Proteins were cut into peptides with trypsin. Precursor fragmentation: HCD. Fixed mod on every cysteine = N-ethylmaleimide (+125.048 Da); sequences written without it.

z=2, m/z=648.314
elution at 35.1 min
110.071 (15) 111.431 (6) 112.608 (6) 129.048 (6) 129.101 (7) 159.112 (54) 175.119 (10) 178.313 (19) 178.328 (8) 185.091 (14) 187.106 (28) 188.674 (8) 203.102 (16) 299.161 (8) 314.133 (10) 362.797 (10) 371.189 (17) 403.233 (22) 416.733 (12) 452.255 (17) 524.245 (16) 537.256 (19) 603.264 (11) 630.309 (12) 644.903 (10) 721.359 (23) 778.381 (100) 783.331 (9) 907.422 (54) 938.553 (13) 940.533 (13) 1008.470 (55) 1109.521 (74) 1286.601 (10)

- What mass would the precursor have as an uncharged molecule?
  It is 1294.613 Da, since (m/z − 1.00728) × 2 gives that value.

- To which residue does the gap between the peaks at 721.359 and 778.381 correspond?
  Spacing 57.022 -> glycine (G), residue mass 57.021.

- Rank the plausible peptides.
  SVTTEGGNFVER
Estimated probability: 99%

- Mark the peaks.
  159.112 (a2); 175.119 (y1); 185.091 (int(TT-H2O)); 187.106 (b2); 203.102 (int(TT)); 371.189 (b4-H2O); 721.359 (y6); 778.381 (y7); 907.422 (y8); 1008.470 (y9); 1109.521 (y10)

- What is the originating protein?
  Ubiquitin carboxyl-terminal hydrolase (RHTO0S_19e00188g, A0A061BF51, Rhodotorula toruloides), residues 212 to 223; number of other genes with the same peptide: 2.